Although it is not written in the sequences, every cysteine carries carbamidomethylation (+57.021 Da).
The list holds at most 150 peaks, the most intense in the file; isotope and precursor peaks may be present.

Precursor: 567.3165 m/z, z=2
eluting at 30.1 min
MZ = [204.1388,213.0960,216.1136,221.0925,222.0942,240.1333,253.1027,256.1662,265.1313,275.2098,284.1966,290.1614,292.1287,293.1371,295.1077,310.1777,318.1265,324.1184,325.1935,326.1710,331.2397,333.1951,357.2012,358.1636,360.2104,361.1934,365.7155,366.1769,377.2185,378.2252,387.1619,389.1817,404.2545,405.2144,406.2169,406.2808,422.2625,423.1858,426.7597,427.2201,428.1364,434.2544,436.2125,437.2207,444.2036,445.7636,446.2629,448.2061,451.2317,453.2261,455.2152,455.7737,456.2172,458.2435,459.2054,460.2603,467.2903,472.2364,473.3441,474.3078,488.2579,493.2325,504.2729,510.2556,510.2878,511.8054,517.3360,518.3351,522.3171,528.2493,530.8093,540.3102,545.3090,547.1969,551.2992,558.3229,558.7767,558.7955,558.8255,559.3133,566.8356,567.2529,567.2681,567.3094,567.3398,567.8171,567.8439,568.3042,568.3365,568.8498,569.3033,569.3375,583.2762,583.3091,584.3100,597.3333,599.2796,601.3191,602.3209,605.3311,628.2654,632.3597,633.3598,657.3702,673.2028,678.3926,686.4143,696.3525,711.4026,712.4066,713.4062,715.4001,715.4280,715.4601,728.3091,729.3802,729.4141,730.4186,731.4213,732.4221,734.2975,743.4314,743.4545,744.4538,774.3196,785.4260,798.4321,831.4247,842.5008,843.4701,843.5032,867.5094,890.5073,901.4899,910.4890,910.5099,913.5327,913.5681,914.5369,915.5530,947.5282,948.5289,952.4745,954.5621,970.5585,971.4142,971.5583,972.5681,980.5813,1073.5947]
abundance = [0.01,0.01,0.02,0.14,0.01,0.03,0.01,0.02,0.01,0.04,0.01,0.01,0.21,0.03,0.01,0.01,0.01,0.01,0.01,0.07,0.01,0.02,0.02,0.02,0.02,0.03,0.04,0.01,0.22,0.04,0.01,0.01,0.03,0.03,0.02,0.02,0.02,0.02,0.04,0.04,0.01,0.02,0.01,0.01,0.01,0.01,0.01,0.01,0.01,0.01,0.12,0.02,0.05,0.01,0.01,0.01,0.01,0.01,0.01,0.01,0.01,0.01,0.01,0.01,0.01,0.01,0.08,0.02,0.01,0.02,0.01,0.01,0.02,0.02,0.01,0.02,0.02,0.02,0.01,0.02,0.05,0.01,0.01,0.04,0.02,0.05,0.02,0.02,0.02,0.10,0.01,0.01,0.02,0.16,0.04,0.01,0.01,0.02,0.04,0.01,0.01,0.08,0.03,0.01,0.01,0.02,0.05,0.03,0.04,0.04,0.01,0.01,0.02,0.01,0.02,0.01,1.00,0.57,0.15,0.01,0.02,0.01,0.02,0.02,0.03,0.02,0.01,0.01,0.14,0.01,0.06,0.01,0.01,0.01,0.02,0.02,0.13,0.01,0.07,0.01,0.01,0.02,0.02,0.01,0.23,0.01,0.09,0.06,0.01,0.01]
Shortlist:
* YGAIPDLEKK (0.99)
PTMs: none | Formula: C52H84N12O16 | Mass error: +5.0 ppm | Bonds covered: 8 of 9 | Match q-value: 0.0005 | Measured neutral mass: 1132.618 Da | Residues the ladder does not order: none
Peak assignments:
221.0925,b2
222.0942,b2 M+1
275.2098,y2
292.1287,b3
326.1710,int IPD
358.1636,int DLE
377.2185,a4
378.2252,a4 M+1
404.2545,y3
405.2144,b4
455.2152,int PDLE
456.2172,int PDLE M+1
517.3360,y4
518.3351,y4 M+1
558.7955,prec-NH3 2+
583.3091,int PDLEK
584.3100,int PDLEK M+1
599.2796,b6-H2O
632.3597,y5
633.3598,y5 M+1
711.4026,y6-H2O
729.4141,y6
730.4186,y6 M+1
731.4213,y6 M+2
732.4221,y6 M+3
842.5008,y7
843.5032,y7 M+1
913.5327,y8
914.5369,y8 M+1
970.5585,y9
971.5583,y9 M+1
972.5681,y9 M+2

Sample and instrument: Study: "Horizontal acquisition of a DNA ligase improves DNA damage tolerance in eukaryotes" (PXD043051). Species: Adineta vaga. Cleaved with trypsin. Acquired on timsTOF Pro.